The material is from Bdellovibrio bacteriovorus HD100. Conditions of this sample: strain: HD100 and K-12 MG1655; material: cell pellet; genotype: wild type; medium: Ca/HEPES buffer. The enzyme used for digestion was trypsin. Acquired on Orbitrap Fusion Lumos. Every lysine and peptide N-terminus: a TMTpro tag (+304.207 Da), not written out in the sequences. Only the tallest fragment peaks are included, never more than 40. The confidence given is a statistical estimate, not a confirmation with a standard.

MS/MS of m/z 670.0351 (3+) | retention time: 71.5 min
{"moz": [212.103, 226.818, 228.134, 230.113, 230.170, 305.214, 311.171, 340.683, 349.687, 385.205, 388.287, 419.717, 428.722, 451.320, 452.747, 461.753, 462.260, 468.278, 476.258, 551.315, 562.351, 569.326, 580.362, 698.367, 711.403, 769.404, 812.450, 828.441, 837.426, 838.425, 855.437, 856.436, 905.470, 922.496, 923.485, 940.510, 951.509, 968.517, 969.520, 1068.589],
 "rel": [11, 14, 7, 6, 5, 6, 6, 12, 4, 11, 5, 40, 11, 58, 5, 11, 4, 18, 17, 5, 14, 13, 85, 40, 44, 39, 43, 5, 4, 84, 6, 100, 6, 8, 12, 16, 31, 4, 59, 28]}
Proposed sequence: YTEASLVQTMEK
Confidence: near certain, 99%
Chemical formula: C76[13C]14H148N16[15N]4O28S
Calculated mass: 2007.0844 Da
Error: -0.4 ppm
Explained intensity: 83%
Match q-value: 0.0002
Source protein: DNA topoisomerase 1 (topA, Q6MP96)
Protein positions: 495-506
Neutral mass: 2007.083 Da
Residues the ladder does not order: none
Fragment ions: 856.44 (b5); 580.36 (y2); 838.43 (b5-H2O); 969.52 (b6); 451.32 (y1); 711.40 (y3); 812.45 (y4); 698.37 (b3); 769.40 (b4); 951.51 (b6-H2O); 1068.59 (b7); 468.28 (b1); 940.51 (y5); 562.35 (y2-H2O); 569.33 (b2); 923.49 (y5-NH3); 212.10 (int. QT-H2O); 461.75 (y5-H2O^2); 922.50 (y5-H2O); 228.13 (int. VQ); 305.21 (whole tag); 230.11 (int. QT); 828.44 (a5); 551.32 (b2-H2O)